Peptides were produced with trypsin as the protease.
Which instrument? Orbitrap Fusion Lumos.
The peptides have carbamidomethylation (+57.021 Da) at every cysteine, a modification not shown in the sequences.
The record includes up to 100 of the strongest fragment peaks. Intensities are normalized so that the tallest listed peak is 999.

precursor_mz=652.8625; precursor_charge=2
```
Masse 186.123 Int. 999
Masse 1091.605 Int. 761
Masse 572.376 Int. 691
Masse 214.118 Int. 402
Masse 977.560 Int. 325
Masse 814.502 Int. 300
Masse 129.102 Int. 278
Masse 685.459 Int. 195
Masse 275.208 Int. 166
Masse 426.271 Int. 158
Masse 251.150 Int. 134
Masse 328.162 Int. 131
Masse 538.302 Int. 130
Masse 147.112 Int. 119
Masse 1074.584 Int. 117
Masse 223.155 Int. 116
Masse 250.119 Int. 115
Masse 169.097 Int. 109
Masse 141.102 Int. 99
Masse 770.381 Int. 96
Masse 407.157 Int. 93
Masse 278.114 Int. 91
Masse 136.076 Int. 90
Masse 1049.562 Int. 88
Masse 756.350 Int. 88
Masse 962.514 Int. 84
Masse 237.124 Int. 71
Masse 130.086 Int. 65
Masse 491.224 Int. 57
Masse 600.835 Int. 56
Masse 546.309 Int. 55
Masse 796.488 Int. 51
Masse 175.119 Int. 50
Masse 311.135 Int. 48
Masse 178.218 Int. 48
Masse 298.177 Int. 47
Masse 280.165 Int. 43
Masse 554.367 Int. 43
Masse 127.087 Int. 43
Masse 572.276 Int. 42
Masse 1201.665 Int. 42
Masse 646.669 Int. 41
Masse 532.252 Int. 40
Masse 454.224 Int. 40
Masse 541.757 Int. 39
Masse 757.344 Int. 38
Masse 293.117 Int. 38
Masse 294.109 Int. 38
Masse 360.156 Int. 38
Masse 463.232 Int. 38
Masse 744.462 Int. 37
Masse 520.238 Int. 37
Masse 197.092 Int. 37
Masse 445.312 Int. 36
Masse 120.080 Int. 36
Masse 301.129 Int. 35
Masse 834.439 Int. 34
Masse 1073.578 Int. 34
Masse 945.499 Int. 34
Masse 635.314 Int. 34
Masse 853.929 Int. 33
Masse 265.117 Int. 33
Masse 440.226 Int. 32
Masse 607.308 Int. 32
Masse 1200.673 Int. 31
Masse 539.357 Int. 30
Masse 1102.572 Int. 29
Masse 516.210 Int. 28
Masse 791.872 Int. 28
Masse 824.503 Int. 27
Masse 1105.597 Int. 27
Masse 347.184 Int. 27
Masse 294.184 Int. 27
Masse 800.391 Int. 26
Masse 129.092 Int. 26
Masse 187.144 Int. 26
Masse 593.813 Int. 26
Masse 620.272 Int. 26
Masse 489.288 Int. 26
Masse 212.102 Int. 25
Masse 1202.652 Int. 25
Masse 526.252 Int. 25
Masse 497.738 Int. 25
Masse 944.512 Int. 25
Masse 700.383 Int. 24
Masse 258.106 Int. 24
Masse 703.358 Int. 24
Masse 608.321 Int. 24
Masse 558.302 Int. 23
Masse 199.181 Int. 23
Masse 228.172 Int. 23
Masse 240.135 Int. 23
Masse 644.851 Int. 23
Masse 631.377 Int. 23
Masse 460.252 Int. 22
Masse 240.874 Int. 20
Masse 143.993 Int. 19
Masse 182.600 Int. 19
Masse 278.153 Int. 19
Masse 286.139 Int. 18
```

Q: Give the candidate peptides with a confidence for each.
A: NVNYEIPSLKK - 99%

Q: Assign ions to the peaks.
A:
y1-H2O: 129.102
y1-NH3: 130.086
immonium Y: 136.076
y1: 147.112
a2: 186.123
b2-NH3: 197.092
b2: 214.118
int. NY-CO: 250.119
y2: 275.208
int. NY: 278.114
int. IPS-H2O: 280.165
int. IPS: 298.177
b3-NH3: 311.135
b3: 328.162
int. NYE: 407.157
int. PSLK: 426.271
a4: 463.232
y8++: 489.288
b4: 491.224
int. NYEI: 520.238
y9++: 546.309
y5-H2O: 554.367
y5: 572.376
b5: 620.272
y6: 685.459
y7-H2O: 796.488
y7: 814.502
y8: 977.560
y9-NH3: 1074.584
y9: 1091.605

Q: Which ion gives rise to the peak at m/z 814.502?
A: Ion: y7. m/z: 814.502. Corresponds to the last 7 residues (EIPSLKK), charge 1+.

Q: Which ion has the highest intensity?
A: Ion a2 is the peak at m/z 186.123: the first 2 residues (NV), charge 1+, minus CO.

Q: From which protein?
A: CDK5 regulatory subunit-associated protein 3 (CDK5RAP3, Q96JB5), residues 121 to 131.